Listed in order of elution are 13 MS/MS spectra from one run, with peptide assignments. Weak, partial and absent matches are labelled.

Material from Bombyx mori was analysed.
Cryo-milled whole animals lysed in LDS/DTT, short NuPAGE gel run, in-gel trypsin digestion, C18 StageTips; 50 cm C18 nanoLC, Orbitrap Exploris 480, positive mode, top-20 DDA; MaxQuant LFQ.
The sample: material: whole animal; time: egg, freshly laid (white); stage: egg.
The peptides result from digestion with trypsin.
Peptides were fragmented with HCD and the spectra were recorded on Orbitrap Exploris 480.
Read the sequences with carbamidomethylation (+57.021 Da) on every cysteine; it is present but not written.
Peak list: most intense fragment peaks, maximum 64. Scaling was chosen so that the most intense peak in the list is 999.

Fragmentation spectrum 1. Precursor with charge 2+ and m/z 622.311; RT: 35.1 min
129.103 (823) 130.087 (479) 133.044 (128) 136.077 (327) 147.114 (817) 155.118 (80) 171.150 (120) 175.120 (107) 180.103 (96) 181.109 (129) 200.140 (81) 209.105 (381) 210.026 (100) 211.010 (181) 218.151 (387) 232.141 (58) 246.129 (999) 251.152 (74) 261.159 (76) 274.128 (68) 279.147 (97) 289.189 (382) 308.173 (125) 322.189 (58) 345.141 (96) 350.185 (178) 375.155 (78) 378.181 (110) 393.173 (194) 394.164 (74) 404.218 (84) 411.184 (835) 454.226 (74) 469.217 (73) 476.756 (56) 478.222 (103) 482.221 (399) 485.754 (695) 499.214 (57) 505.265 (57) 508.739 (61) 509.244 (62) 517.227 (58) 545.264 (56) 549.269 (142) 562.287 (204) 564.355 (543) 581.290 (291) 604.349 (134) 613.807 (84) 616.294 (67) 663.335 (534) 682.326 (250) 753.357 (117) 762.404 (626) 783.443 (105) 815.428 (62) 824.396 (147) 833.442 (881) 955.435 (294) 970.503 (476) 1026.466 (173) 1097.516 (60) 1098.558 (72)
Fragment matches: y1 +K 147.114; y2 +A 218.151; y3 +A 289.189; y4 +D 404.218; y5 +T 505.265; y6 +G 562.287; y7 +T 663.335; y8 +V 762.404; y9 +A 833.442; y10 +H 970.503; y10²⁺ 485.754; b3 +CIH 411.184; b4 +A 482.221; b5 +V 581.290; b9 955.435; b9²⁺ 478.222; b10 +A 1026.466; b11 +A 1097.516; y1-H2O 129.103; y1-NH3 130.087; y2-H2O 200.140; y6-NH3 545.264; y9-H2O 815.428; b3-H2O 393.173; b9-H2O²⁺ 469.217; a1 133.044; a2 246.129; a4 454.226; int(HA-CO) 181.109; int(HA) 209.105; int(IH) 251.152; int(HAV) 308.173; int(IHA) 322.189; int(GTDA) 345.141; int(TGTD) 375.155
Putative peptide: CIHAVTGTDAAK [almost certain, 99%]
Intensity explained: 76%; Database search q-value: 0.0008

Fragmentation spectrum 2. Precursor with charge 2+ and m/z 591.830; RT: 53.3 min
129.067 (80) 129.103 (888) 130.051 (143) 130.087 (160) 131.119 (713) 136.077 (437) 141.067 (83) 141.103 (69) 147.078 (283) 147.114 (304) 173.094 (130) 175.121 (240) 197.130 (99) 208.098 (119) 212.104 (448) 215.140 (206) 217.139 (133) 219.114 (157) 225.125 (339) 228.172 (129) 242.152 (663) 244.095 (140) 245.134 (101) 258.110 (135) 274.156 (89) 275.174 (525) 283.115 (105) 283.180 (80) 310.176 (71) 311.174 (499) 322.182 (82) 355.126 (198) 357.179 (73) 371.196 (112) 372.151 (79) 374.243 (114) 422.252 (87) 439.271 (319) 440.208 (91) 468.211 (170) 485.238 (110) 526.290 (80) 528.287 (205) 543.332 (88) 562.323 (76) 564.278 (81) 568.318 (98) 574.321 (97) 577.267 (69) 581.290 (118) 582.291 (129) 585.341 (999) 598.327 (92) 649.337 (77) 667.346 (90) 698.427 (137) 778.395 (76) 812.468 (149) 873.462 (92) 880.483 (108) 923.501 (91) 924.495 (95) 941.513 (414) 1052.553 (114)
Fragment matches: y1 +Q 147.078; y2 +K 275.174; y3 +V 374.243; y5 +PN 585.341; y6 +L 698.427; y7 +N 812.468; y8 +E 941.513; b2 +LQ 242.152; b3 +E 371.196; b4 +N 485.238; b5 +L 598.327; y1-H2O 129.067; y1-NH3 130.051; y5-NH3 568.318; y8-H2O 923.501; y8-NH3 924.495; y9-NH3 1052.553; y9-H2O²⁺ 526.290; b2-NH3 225.125; b4-NH3 468.211; int(PNV) 311.174; int(ENL) 357.179; int(PNVK) 439.271
Putative peptide: LQENLPNVKQ [almost certain, 99%]
Intensity explained: 45%; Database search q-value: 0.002; Protein match: Egg-specific protein (693022, Q17219); Organism: Bombyx mori

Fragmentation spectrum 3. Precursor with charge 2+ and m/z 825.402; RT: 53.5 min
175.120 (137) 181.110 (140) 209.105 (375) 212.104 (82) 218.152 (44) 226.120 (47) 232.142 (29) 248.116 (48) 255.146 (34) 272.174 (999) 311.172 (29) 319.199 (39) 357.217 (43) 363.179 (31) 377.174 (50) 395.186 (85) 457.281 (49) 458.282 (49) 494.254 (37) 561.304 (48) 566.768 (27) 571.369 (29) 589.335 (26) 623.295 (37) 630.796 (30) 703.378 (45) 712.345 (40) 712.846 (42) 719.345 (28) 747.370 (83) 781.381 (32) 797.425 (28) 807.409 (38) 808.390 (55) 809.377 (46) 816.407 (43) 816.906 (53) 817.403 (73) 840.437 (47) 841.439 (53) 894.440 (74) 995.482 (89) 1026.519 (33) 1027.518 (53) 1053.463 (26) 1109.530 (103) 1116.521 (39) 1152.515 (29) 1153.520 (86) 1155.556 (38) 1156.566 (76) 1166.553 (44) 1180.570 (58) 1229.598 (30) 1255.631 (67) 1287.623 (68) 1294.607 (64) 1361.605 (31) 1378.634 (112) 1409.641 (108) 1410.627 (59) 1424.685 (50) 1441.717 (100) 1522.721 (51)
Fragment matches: y2 +AK 218.152; y3 +T 319.199; y7 589.335; y8 +N 703.378; y9 +H 840.437; y10 +W 1026.519; y11 +E 1155.556; b2 +HA 209.105; b3 +W 395.186; b4 +V 494.254; b5 +E 623.295; b6 +W 809.377; y13-NH3²⁺ 712.345; y14-H2O²⁺ 747.370; b3-H2O 377.174; a2 181.110; a6 781.381; y13-NH3²⁺ iso1 712.846; y9 iso1 841.439; y10 iso1 1027.518; y11 iso1 1156.566
Putative peptide: HAWVEWHNAAGATAK with an M+1 precursor [highly likely, 90%]
Intensity explained: 30%; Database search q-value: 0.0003; Protein match: Angiotensin-converting enzyme (BmAcer, Q9NDS8); Organism: Bombyx mori

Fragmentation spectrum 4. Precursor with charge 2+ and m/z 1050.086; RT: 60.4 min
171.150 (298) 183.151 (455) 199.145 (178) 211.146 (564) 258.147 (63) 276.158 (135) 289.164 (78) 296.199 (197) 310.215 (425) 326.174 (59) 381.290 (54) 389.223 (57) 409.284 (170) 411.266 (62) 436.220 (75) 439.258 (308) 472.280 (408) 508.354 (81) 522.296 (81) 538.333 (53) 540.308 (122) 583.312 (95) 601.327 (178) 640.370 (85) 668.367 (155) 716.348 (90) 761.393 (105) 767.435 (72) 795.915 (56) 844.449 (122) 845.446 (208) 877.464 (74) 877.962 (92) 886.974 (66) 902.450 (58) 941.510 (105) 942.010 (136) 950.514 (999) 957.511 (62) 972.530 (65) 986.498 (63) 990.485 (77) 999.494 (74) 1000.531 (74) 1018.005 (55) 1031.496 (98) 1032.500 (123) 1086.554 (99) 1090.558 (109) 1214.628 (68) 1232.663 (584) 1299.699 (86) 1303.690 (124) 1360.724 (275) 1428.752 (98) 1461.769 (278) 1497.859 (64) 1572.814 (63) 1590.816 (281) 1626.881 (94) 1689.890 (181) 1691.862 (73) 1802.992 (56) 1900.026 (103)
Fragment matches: y2 +EK 276.158; y4 +PV 472.280; y5 +E 601.327; y6 +D 716.348; y7 +K 844.449; y10 +PYK 1232.663; y11 +A 1303.690; y12 +G 1360.724; y13 +T 1461.769; y14 +E 1590.816; y14²⁺ 795.915; y15 +V 1689.890; y15²⁺ 845.446; y17 +PI 1900.026; y17²⁺ 950.514; b2 +VV 199.145; b3 +P 296.199; b4 +I 409.284; b5 +V 508.354; b14 1497.859; b15 +E 1626.881; y2-H2O 258.147; y5-H2O 583.312; y14-H2O 1572.814; y17-H2O²⁺ 941.510; y17-NH3²⁺ 942.010; a2 171.150; a4 381.290; int(PI-CO) 183.151; int(PI) 211.146; int(VPI) 310.215; int(EPV) 326.174; int(PYK) 389.223; int(PIVE) 439.258; int(PIVET) 540.308; int(PYKKDE) 761.393
Putative peptide: VVPIVETGAPYKKDEPVEK with an M+1 precursor [almost certain, 99%]
Intensity explained: 78%; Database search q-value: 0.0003; Protein match: SHSP domain-containing protein (A0A8R2LV58); Organism: Bombyx mori

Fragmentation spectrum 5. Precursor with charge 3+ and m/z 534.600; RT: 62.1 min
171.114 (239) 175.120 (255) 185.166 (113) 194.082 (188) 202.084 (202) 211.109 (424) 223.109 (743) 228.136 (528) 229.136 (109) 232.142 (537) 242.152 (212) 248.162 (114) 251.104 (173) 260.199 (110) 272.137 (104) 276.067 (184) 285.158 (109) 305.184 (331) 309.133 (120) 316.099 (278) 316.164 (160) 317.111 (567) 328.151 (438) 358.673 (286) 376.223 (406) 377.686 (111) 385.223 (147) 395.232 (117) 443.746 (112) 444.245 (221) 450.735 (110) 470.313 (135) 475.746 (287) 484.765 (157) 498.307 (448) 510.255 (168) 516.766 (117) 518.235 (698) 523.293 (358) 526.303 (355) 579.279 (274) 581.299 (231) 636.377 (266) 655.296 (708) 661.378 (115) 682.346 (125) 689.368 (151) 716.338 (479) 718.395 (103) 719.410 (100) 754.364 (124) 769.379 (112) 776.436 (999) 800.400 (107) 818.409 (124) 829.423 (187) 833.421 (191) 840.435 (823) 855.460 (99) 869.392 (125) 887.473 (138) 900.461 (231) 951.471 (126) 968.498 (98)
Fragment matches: y3 +TFK 395.232; y4 +D 510.255; y5 +A 581.299; y6 +T 682.346; y7 +S 769.379; b2 +DR 272.137; b3 +I 385.223; b4 +I 498.307; b5 +Y 661.378; b6 +G 718.395; b7 +D 833.421; a4 470.313
Putative peptide: DRIIYGDSTADTFK [highly likely, 90%]
Intensity explained: 12%; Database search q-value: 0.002

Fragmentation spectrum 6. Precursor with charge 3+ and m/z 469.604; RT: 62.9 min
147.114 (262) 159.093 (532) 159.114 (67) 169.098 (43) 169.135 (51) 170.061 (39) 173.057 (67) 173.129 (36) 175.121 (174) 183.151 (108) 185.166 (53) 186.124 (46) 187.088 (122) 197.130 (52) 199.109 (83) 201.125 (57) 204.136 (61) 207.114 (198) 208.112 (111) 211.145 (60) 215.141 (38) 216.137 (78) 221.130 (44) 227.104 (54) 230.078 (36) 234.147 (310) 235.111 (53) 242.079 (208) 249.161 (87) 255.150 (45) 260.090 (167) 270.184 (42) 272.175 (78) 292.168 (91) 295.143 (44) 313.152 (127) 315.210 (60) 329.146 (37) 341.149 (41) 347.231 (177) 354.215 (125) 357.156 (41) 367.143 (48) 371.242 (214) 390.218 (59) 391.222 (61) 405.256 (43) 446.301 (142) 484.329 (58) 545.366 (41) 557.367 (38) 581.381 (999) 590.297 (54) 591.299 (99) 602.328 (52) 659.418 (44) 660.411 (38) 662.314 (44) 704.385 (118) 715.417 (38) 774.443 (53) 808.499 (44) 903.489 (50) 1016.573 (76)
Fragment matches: y1 +K 147.114; y2 +S 234.147; y3 +L 347.231; y4 +V 446.301; y5 +V 545.366; y6 +N 659.418; y7 +N[Deamidated] 774.443; y8 +E 903.489; y9 +L 1016.573; y2-H2O 216.137; y4-NH3²⁺ 215.141
Putative peptide: VYKLEN[Deamidated]NVVLSK [highly likely, 85%]; alternatively VYKLENN[Deamidated]VVLSK [less likely, 10%]
Same sequence; the site is what is uncertain.
Intensity explained: 19%; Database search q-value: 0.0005

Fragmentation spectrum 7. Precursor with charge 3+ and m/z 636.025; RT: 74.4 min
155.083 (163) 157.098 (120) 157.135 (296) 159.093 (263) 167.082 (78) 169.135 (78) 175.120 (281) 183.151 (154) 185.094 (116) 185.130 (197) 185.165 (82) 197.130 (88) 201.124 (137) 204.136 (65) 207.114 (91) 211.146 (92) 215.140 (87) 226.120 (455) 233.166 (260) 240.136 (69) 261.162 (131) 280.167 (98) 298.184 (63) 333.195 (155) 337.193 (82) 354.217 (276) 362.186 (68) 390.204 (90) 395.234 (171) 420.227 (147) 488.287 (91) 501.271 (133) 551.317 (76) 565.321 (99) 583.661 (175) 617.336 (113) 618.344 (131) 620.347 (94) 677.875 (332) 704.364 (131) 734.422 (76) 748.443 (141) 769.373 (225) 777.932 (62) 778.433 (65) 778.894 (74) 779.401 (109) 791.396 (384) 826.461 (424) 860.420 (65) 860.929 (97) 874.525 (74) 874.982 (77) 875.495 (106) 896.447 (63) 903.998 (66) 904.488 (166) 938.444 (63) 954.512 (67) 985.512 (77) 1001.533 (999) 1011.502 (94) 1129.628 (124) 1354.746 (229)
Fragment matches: y1 +R 175.120; y4 +AIE 488.287; y5 +E 617.336; y6 +S 704.364; y7 +S 791.396; y8 +L 904.488; y9 +P 1001.533; y9²⁺ 501.271; y10 +K 1129.628; y10²⁺ 565.321; y12 +PQ 1354.746; y12²⁺ 677.875; y13²⁺ +L 734.422; y14²⁺ +S 777.932; y15²⁺ +P 826.461; y16²⁺ +P 874.982; y16³⁺ 583.661; b2 +VG 157.098; b6 551.317; y11-H2O²⁺ 620.347; b4-H2O 333.195; b5-H2O 420.227; int(GP) 155.083; int(AI-CO) 157.135; int(PS-H2O) 167.082; int(LP-CO) 183.151; int(PS) 185.094; int(AI) 185.130; int(SL) 201.124; int(LP) 211.146; int(PQ) 226.120; int(PQK) 354.217; int(PPSL) 395.234; y5 iso1 618.344; y14²⁺ iso1 778.433
Putative peptide: VGPPSLPQKPLSSEAIER with an M+1 precursor [almost certain, 99%]
Intensity explained: 70%; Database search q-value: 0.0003

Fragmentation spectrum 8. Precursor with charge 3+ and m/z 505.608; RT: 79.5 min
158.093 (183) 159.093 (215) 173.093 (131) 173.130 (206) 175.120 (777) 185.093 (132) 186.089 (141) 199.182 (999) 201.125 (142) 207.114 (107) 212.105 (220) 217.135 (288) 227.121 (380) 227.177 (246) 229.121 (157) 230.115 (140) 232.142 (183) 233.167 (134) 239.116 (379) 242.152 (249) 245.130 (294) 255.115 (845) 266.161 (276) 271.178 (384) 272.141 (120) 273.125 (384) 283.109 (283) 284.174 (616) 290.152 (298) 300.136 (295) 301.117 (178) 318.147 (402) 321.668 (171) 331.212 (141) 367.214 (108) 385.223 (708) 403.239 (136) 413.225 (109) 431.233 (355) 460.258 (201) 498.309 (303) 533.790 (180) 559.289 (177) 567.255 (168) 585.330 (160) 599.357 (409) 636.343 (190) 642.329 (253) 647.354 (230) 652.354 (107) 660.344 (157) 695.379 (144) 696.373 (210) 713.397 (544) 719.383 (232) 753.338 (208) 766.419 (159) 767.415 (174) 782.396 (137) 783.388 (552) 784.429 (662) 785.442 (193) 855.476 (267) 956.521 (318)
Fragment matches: y2 +HK 284.174; y3 +T 385.223; y4 +I 498.309; y5 +T 599.357; y6 +N 713.397; y7 +A 784.429; y8 +A 855.476; y9 +T 956.521; b2 +[Acetyl]-QF 318.147; b3 +I 431.233; b4 +Q 559.289; b5 +T 660.344; y2-H2O 266.161; y3-H2O 367.214; y6-H2O 695.379; y6-NH3 696.373; y7-H2O 766.419; y7-NH3 767.415; y10-H2O²⁺ 533.790; b2-H2O 300.136; b2-NH3 301.117; b3-H2O 413.225; b5-H2O 642.329; a2 290.152; a3 403.239; int(AN-CO) 158.093; int(TA) 173.093; int(AN) 186.089; int(QT-H2O) 212.105; int(QT) 230.115; int(TH) 239.116; int(IQ) 242.152
Putative peptide: [Acetyl]-QFIQTAANTITHK [highly likely, 90%]
Intensity explained: 50%; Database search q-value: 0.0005

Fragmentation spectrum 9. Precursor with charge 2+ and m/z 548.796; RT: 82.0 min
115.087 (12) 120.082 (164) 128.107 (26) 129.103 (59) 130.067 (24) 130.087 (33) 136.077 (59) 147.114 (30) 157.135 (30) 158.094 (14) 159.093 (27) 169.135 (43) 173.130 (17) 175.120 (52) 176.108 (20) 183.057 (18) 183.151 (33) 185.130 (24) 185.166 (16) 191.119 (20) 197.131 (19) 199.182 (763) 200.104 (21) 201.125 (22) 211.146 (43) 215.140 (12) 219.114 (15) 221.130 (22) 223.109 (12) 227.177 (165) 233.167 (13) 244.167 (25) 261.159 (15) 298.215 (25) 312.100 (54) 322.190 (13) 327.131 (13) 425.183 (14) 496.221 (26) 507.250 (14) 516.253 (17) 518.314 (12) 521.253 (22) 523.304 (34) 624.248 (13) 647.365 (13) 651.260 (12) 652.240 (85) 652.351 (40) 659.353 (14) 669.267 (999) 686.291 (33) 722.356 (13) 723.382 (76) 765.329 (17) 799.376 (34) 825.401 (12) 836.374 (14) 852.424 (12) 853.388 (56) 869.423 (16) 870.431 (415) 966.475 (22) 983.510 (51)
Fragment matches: none made
Putative peptide: not identified

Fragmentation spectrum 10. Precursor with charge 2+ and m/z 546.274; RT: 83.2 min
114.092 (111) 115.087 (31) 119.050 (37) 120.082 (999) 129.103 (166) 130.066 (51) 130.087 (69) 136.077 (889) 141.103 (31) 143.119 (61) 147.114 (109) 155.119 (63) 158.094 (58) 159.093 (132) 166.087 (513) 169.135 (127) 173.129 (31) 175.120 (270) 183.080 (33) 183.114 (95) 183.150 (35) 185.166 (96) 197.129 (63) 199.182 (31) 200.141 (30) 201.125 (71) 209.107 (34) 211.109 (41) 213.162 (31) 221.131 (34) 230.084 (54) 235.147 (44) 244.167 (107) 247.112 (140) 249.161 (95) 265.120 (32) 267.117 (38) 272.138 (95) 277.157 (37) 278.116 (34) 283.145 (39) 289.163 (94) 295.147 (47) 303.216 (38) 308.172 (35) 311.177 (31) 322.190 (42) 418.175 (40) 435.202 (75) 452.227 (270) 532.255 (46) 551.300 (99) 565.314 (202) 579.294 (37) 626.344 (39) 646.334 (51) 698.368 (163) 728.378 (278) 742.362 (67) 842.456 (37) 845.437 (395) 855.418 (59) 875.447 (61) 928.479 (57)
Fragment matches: y1 +R 175.120; y2 +N 289.163; y3 +Y 452.227; y4 +V 551.300; y5 +F 698.368; y6 +F 845.437; b2 +VM[Oxidation] 247.112; y1-NH3 158.094; y2-NH3 272.138; y3-NH3 435.202; y7-CH4SO 928.479; b2-CH4SO 183.114; int(YN) 278.116; int(FF) 295.147; Imm-F 120.082; Imm-Y 136.077
Putative peptide: VM[Oxidation]FFVYNR [almost certain, 99%]
Intensity explained: 52%; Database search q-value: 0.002

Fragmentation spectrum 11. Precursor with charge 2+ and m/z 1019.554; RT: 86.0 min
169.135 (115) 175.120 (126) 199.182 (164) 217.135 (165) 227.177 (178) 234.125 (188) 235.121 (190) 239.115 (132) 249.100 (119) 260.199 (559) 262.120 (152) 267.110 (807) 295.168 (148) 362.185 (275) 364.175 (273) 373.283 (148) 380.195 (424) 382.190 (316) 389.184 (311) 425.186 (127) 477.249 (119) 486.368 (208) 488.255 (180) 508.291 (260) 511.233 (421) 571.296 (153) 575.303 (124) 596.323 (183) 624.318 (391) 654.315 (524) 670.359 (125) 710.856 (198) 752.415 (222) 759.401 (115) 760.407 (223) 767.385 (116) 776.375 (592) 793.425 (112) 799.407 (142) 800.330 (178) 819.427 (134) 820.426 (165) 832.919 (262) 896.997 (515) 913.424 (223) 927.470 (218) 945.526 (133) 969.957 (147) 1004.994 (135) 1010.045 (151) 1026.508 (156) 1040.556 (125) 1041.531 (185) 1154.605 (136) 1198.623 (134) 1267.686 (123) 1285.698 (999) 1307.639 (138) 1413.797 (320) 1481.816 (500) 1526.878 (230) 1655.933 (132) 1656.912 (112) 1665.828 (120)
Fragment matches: y2 +LK 260.199; y3 +I 373.283; y4 +L 486.368; y11 1285.698; y12 +K 1413.797; y13 +I 1526.878; y14 +E 1655.933; y15²⁺ +H 896.997; y16²⁺ +P 945.526; b3 +FPH 382.190; b4 +E 511.233; b5 +I 624.318; b6 +K 752.415; b13²⁺ 776.375; b14²⁺ +L 832.919; y11-H2O 1267.686; a2 217.135; a5 596.323; parent-H2O²⁺ 1010.045; int(LI-CO) 199.182; int(LI) 227.177; int(PH) 235.121; int(HE-CO) 239.115; int(HE-H2O) 249.100; int(HE) 267.110; int(HEI-H2O) 362.185; int(HEI) 380.195; int(PHEI) 477.249; int(HEIK) 508.291
Putative peptide: FPHEIKPVTEEEDLILK with an M+1 precursor [almost certain, 99%]
Intensity explained: 58%; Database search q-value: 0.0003

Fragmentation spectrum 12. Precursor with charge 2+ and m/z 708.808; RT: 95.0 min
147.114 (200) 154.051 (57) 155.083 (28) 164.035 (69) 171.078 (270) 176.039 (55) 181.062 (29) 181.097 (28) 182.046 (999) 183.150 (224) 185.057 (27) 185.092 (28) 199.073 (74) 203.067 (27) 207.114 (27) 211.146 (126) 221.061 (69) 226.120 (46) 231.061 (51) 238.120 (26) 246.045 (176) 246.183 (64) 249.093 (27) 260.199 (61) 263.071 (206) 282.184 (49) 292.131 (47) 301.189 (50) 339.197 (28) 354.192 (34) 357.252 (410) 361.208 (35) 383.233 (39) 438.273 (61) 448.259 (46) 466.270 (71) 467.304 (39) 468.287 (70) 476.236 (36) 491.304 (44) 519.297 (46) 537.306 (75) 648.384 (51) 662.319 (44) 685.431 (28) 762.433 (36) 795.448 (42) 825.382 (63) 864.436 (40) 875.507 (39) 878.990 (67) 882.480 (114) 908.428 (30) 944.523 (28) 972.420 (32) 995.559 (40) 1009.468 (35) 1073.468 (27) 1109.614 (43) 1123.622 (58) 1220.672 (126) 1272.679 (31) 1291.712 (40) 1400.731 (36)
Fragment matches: y1 +K 147.114; y2 +V 246.183; y3 +D 361.208; y4 +D 476.236; y5 +W 662.319; y6 +Y 825.382; y7 +M[Oxidation] 972.420; y8 +T 1073.468; b2 +DD 231.061; y8-CH4SO 1009.468; a2 203.067
Putative peptide: DDLTM[Oxidation]YWDDVK [highly likely, 90%]
Intensity explained: 12%; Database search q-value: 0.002

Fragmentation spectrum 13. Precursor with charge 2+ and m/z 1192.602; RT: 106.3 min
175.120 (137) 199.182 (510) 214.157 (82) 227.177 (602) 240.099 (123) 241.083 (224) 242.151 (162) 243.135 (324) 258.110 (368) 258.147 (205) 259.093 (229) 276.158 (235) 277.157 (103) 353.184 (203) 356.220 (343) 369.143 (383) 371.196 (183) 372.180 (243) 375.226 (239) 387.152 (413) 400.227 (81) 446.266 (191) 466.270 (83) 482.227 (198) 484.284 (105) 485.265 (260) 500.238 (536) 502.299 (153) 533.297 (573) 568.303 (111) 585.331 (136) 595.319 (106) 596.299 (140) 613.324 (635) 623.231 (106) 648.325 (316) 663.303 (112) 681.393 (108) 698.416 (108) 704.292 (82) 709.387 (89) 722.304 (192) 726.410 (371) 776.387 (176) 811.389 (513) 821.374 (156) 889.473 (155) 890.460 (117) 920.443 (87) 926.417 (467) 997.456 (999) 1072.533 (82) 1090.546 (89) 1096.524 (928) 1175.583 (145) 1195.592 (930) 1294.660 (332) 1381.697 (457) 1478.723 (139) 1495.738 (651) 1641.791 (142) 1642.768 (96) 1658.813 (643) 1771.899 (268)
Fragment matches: y2 +EK 276.158; y3 +V 375.226; y4 +A 446.266; y5 +S 533.297; y6 +D 648.325; y7 +Y 811.389; y8 +D 926.417; y9 +A 997.456; y10 +V 1096.524; y11 +V 1195.592; y12 +V 1294.660; y13 +S 1381.697; y14 +N 1495.738; y15 +Y 1658.813; y16 +L 1771.899; b2 +IL 227.177; b3 +E 356.220; b4 +E 485.265; b5 +Q 613.324; b6 +L 726.410; b7 +Y 889.473; b9 +NS 1090.546; y2-H2O 258.147; y14-NH3 1478.723; y15-NH3 1641.791; b5-NH3 596.299; b6-NH3 709.387; b9-H2O 1072.533; a2 199.182; a5 585.331; a6 698.416; int(QL-CO) 214.157; int(EQ-H2O) 240.099; int(EE-H2O) 241.083; int(QL) 242.151; int(LE) 243.135; int(EQ) 258.110; int(EE) 259.093; int(LY) 277.157; int(EQL-H2O) 353.184; int(EEQ-H2O) 369.143; int(EQL) 371.196; int(LEE) 372.180; int(EEQ) 387.152; int(LEEQ) 500.238
Putative peptide: ILEEQLYNSVVVADYDSAVEK [almost certain, 99%]
Intensity explained: 87%; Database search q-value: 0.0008